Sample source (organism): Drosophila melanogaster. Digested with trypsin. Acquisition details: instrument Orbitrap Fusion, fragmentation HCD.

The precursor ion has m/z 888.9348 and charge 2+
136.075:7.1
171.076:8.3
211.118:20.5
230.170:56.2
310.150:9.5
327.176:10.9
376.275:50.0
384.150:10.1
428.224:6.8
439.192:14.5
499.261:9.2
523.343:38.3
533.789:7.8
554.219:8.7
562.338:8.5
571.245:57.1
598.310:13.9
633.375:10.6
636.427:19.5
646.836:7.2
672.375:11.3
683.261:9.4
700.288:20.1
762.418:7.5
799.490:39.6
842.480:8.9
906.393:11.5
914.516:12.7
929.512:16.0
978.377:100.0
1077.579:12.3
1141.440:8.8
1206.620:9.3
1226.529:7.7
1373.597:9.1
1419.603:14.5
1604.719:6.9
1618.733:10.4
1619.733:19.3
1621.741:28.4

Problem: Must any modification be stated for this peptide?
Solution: The answer is yes: acetylation on the N-terminus and a TMT 6/10/11-plex tag on K12.

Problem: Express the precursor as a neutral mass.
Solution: Multiplying (m/z − 1.00728) by 2 gives a neutral mass of 1775.855 Da.

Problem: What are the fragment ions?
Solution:
- immonium Y, 136.08
- b2, 171.08
- tag ion, 230.17
- b3-NH3, 310.15
- b3, 327.18
- y1, 376.28
- b4-NH3, 439.19
- y2, 523.34
- b5-NH3, 554.22
- b5, 571.25
- y3, 636.43
- b6-NH3, 683.26
- b6, 700.29
- y4, 799.49
- y5, 914.52
- b8, 978.38
- y6, 1077.58
- b9, 1141.44
- y7, 1206.62

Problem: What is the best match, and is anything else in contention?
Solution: (ac)-GAREDEYDYLFK(tmt)
Estimated confidence: 0.99
Likely co-fragmented peptide: (tmt)-LEAELGSHEPAIQAVQEAGEK(tmt) [z=3] - y3 562.34, y4 633.38, b4 672.38, y5 762.42, b6 842.48, b7 929.51